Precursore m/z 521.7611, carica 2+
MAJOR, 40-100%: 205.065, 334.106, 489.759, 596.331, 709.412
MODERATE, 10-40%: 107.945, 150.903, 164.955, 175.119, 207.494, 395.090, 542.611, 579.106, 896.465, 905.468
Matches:
#1 M(+15.99)GELGQVHR (confidence 90%)
Modifications: oxidation on M1
Elemental formula: C42H71N15O14S
Calculated monoisotopic mass: 1041.5026 Da
Explained intensity: 60%
Precursor neutral mass: 1041.508 Da
Order taken from the database: M1-G2, G5-H8
Assignments: y1 = 175.119; b2 = 205.065; b3 = 334.106; prec-CH4SO²⁺ = 489.759; y5 = 596.331; y6 = 709.412

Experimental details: Sample origin: Eubacterium maltosivorans. Digestion protease: trypsin. Spectra were acquired by HCD fragmentation; the instrument was Orbitrap Exploris 480.